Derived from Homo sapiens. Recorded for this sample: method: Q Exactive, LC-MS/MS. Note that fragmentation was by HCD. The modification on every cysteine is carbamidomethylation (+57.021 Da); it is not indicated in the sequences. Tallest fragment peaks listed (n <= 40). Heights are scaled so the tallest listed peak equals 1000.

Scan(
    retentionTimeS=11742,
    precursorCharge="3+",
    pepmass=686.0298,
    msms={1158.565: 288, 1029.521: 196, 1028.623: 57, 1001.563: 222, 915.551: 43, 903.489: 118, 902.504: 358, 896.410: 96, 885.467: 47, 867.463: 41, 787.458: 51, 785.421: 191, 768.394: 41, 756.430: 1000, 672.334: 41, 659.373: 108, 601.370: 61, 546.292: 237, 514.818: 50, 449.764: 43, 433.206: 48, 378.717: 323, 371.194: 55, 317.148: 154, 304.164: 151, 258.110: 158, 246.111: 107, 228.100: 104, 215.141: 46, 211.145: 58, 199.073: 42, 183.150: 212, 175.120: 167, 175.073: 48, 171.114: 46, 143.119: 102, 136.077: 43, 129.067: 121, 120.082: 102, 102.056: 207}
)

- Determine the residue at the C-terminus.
  Arginine, symbol R.

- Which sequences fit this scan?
  SSAALQNLIEGSEPILEER - 0.99

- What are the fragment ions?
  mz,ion
102.056,E immonium
175.073,b2
175.120,y1
183.150,internal PI-CO
211.145,internal PI
228.100,b3-H2O
246.111,b3
304.164,y2
317.148,b4
378.717,y6 2+
433.206,y3
546.292,y4
659.373,y5
672.334,b7
756.430,y6
768.394,b8-NH3
785.421,b8
867.463,y7-H2O
885.467,y7
1029.521,y9
1158.565,y10

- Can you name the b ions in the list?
  b2, b3, b4, b7 and b8.